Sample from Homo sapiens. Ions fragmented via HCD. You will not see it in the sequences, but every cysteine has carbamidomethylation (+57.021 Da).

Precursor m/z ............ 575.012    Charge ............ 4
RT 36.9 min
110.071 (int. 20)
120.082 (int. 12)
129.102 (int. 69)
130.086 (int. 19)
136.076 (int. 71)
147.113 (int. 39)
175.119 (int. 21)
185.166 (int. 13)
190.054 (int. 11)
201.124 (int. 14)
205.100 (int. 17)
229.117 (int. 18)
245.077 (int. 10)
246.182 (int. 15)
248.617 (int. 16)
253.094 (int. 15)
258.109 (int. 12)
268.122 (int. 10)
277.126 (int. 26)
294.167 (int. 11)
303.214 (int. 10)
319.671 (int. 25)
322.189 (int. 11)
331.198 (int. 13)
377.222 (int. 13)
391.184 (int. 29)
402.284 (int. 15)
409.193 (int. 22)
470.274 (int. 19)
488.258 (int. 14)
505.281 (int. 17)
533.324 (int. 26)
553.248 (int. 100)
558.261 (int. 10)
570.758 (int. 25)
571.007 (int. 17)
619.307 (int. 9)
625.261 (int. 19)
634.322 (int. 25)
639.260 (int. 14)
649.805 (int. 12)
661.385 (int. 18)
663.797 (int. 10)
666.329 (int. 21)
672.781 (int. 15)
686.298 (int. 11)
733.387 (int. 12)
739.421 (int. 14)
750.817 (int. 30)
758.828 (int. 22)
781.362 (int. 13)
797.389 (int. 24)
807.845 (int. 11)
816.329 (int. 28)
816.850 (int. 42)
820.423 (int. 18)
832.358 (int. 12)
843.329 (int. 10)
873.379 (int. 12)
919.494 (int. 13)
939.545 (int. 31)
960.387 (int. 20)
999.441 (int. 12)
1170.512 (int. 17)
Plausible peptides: {"RHDSGLDSMKDEEYEQMVK": "99%"}
PTMs: none; Cleavages seen: 15 of 18; From protein: NF-kappa-B inhibitor alpha (NFKBIA, P25963); Measured neutral mass: 2296.019 Da; Order not fixed by the main ion series: R1-H2, S8-M9, D11-E12
Identified fragments: 147.113 -> y1; 246.182 -> y2; 377.222 -> y3; 505.281 -> y4; 634.322 -> y5; 797.389 -> y6; 1170.512 -> y9; 649.805 -> y10++; 758.828 -> y12++; 294.167 -> b2; 409.193 -> b3; 205.100 -> b3++; 248.617 -> b4++; 553.248 -> b5; 277.126 -> b5++; 666.329 -> b6; 781.362 -> b7; 391.184 -> b7++; 999.441 -> b9; 686.298 -> b12++; 750.817 -> b13++; 832.358 -> b14++; 129.102 -> y1-H2O; 130.086 -> y1-NH3; 488.258 -> y4-NH3; 807.845 -> y13-NH3++; 268.122 -> b5-H2O++; 570.758 -> p-NH3++++; 201.124 -> internal-LD-CO; 229.117 -> internal-LD; 245.077 -> internal-DE; 253.094 -> internal-HD; 258.109 -> internal-EQ; 110.071 -> imm. H; 136.076 -> imm. Y; 571.007 -> p-NH3++++ M+1